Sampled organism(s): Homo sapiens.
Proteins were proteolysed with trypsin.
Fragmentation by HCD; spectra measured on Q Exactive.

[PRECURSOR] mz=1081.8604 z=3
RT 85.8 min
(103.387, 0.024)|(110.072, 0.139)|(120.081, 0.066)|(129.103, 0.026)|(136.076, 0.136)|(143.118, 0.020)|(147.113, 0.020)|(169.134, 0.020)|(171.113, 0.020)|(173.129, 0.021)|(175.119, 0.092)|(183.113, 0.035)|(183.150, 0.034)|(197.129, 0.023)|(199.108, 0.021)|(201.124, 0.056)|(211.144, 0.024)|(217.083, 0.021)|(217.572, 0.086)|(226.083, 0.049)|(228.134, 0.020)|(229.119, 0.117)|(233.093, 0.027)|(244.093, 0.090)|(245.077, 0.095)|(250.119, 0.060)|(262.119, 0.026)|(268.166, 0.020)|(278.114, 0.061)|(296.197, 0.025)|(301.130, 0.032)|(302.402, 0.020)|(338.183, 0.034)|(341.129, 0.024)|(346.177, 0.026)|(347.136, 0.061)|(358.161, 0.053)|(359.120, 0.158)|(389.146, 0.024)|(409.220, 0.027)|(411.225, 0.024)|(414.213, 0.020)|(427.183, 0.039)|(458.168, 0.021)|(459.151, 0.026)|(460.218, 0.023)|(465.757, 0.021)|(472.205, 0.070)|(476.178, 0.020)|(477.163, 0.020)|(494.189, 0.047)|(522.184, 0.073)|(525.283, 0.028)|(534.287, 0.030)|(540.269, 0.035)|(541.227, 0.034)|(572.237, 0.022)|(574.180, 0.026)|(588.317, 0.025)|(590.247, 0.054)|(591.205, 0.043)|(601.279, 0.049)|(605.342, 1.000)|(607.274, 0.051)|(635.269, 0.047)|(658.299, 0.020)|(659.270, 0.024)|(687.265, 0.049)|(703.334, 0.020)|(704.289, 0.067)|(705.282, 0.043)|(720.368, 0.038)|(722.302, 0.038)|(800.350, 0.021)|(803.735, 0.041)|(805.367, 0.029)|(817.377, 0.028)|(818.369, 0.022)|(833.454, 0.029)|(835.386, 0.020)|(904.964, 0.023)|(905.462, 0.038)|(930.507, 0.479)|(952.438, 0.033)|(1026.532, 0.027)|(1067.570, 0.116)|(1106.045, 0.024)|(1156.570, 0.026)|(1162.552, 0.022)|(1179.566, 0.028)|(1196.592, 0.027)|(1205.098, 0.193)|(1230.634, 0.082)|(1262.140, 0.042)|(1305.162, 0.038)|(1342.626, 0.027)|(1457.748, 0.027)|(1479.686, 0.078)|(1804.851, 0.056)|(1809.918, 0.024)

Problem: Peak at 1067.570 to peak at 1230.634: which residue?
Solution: A gap of 163.064 fits tyrosine (Y), residue mass 163.063.

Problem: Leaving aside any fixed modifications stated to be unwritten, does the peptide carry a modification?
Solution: Yes. Modification entry: carbamidomethylation on C10 and a diglycine remnant of ubiquitin on K11.

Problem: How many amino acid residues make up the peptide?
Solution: Number of residues: 26.

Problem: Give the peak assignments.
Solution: 175.119 y1 | 338.183 y2 | 409.220 y3 | 605.342 y5 | 720.368 y6 | 833.454 y7 | 930.507 y8 | 465.757 y8^2+ | 1067.570 y9 | 534.287 y9^2+ | 1230.634 y10 | 1457.748 y12 | 904.964 y15^2+ | 1106.045 y17^2+ | 1156.570 y18^2+ | 1205.098 y19^2+ | 1305.162 y21^2+ | 229.119 b2 | 358.161 b3 | 472.205 b4 | 635.269 b5 | 722.302 b6 | 835.386 b7 | 588.317 y5-NH3 | 525.283 y9-H2O^2+ | 1196.592 y19-NH3^2+ | 704.289 b6-H2O | 817.377 b7-H2O | 201.124 a2 | 607.274 a5 | 143.118 VA-CO internal | 169.134 PV-CO internal | 171.113 VA internal | 183.150 LP-CO internal | 197.129 PV internal | 199.108 PT internal | 211.144 LP internal | 217.083 DE-CO internal | 226.083 EN-H2O internal | 228.134 NI internal | 244.093 EN internal | 245.077 DE internal | 250.119 NY-CO internal | 262.119 FN internal | 268.166 PVA internal | 278.114 NY internal | 301.130 YH internal | 359.120 DEN internal | 414.213 IYH internal | 494.189 ENYS internal | 522.184 DENY internal | 601.279 PTC[Carbamidomethyl]K[GG] internal | 658.299 PTC[Carbamidomethyl]K[GG]G internal | 805.367 PTC[Carbamidomethyl]K[GG]GF internal | 110.072 Imm-H | 120.081 Imm-F | 136.076 Imm-Y | 905.462 y15^2+ iso1

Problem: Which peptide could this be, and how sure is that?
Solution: {"IDENYSLPTC[Carbamidomethyl]K[GG]GFFNIYHPLDPVAYR": "99%"}

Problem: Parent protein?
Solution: SEC23-interacting protein (SEC23IP, Q9Y6Y8), residues 805 to 830.

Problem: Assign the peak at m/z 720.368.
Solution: m/z 720.368 corresponds to y6, i.e. the last 6 residues (DPVAYR), charge 1+.

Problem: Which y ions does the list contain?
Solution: y1, y2, y3, y5, y6, y7, y8, y9, y10, y12, y15, y17, y18, y19 and y21.